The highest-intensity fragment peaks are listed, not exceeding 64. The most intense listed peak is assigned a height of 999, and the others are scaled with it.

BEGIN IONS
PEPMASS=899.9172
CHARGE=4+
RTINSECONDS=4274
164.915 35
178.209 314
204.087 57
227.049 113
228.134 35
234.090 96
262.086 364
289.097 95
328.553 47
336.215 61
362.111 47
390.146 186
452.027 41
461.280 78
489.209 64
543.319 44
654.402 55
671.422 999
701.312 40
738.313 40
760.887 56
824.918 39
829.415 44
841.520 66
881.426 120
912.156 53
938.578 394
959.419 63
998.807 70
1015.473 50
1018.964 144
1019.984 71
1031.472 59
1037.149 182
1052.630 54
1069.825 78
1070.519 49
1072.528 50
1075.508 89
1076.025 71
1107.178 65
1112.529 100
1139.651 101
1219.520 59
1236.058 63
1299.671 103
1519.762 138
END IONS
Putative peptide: TC[Carbamidomethyl]QVN[Deamidated]GRWSGQTAIC[Carbamidomethyl]DNGAGYC[Carbamidomethyl]SNPGIPIGTRK
Match confidence: less likely, 35%
Runners-up: something unlisted, more likely than not, 65%
Precursor neutral mass: 3595.640 Da
Fragment assignments: 671.422 [y6] | 938.578 [y9] | 262.086 [b2] | 390.146 [b3] | 1018.964 [y19++] | 1519.762 [y14] | 881.426 [y17++] | 1299.671 [y12] | 1139.651 [y11] | 1112.529 [y31+++] | 234.090 [a2] | 289.097 [internal C[Carbamidomethyl]Q] | 1075.508 [y20++] | 1069.825 [y30+++] | 461.280 [y4] | 841.520 [y8] | 489.209 [b4] | 336.215 [y6++] | 654.402 [y6-NH3] | 1052.630 [y10] | 362.111 [internal C[Carbamidomethyl]SN] | 228.134 [internal QV]

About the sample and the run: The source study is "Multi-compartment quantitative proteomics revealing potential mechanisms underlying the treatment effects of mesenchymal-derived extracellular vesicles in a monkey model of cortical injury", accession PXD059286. organism=Macaca mulatta. Experimental condition: material: depleted plasma; health: cortical injury of primary motor cortex; time: 14 days after injury (before second infusion). The enzyme used for digestion was trypsin. Spectra were recorded on Orbitrap Fusion Lumos using HCD fragmentation.